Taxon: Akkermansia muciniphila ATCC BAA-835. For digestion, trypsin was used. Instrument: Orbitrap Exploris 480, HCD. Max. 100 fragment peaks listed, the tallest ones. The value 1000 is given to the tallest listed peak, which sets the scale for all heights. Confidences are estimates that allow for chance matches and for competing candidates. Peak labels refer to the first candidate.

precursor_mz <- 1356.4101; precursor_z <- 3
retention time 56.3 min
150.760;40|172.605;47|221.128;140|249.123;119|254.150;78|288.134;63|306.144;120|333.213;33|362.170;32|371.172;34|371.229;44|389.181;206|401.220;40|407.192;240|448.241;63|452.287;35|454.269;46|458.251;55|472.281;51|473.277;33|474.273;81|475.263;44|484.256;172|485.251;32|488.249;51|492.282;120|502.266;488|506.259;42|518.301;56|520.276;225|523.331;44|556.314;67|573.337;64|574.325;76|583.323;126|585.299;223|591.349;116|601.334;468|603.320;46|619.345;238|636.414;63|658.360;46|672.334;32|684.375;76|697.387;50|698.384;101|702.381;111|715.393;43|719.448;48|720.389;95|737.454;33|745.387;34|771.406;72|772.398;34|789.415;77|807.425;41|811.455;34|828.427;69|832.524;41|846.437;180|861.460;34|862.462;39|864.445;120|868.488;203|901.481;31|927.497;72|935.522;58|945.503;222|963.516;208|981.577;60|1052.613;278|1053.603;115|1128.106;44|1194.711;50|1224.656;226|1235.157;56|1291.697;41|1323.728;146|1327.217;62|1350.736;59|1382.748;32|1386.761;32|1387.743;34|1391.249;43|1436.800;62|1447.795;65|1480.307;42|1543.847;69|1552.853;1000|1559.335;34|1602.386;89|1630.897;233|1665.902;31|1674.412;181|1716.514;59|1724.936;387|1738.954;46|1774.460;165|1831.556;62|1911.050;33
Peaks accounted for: a2 = 221.128 | b2 = 249.123 | int(GVP) = 254.150 | b3-H2O = 288.134 | b3 = 306.144 | y3 = 333.213 | int(GTLV) = 371.229 | b4-H2O = 389.181 | int(MIVG) = 401.220 | b4 = 407.192 | y4 = 448.241 | int(PILQ) = 452.287 | a5 = 492.282 | b5-H2O = 502.266 | y10-NH3++ = 518.301 | b5 = 520.276 | y5 = 585.299 | a6 = 591.349 | b6-H2O = 601.334 | b6 = 619.345 | y6 = 698.384 | b7-H2O = 702.381 | b7 = 720.389 | b8-H2O = 789.415 | b8 = 807.425 | b9-H2O = 846.437 | b9 = 864.445 | y8 = 868.488 | a10 = 935.522 | b10-H2O = 945.503 | b10 = 963.516 | y9 = 981.577 | y10 = 1052.613 | y12 = 1224.656 | y24++ = 1235.157 | y25++ = 1291.697 | y13 = 1323.728 | y26++ = 1327.217 | p-NH3+++ = 1350.736 | y27++ = 1391.249 | y14 = 1436.800 | y28++ = 1447.795 | y30++ = 1552.853 | y31++ = 1602.386 | y32++ = 1630.897 | y33-NH3++ = 1665.902 | y33++ = 1674.412 | y34++ = 1724.936 | y35++ = 1774.460
ID: TFGTLVTSGVPILQALTITKDTAGNMIVGDAIGLIHDSVK
Est. probability: 99%
Elemental formula: C181H304N46O57S; Error: +1.5 ppm; Precursor neutral mass: 4066.208 Da; Residues the ladder does not order: T1-F2, P11-I12, T17-M26, G29-D30, G33-L34, S38-K40